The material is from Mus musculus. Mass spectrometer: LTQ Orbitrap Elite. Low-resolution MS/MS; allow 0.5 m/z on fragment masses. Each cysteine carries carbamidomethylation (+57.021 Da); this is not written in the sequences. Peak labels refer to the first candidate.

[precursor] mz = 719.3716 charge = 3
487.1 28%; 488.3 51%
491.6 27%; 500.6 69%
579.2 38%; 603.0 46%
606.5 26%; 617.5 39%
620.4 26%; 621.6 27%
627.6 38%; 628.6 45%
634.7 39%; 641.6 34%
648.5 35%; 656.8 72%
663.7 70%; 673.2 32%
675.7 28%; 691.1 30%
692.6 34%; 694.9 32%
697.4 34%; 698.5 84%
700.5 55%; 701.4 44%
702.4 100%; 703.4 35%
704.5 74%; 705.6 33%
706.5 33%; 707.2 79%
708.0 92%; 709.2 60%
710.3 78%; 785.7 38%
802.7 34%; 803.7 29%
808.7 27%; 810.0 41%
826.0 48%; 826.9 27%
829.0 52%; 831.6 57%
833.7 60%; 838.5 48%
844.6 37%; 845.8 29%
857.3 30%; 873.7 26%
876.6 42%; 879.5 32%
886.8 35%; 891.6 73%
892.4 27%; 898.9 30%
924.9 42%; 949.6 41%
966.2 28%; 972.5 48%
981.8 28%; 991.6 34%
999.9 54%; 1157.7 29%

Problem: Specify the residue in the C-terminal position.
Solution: Arginine, R.

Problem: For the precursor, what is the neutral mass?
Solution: The m/z less the proton mass (1.00728), all multiplied by 3, is 2155.093 Da.

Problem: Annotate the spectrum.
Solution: 487.1 is b9++, 488.3 is y4+, 617.5 is y5+, 663.7 is b13++, 706.5 is y13++, 785.7 is y15++, 829.0 is y16++, 831.6 is y7+, 844.6 is b8+, 891.6 is b17++, 972.5 is b9+, 981.8 is y9-H2O+, 991.6 is b19++, 999.9 is y9+, 1157.7 is b11+

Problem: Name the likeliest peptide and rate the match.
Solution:
* [Ammonia-loss]-CKDISSAVQANPALTELSLR (near certain)

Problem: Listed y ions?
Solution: y4, y5, y7, y9, y13, y15 and y16.

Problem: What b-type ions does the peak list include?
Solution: b8, b9, b11, b13, b17 and b19.

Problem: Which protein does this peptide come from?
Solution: Ribonuclease inhibitor (Rnh1, Q91VI7), residues 40 to 59.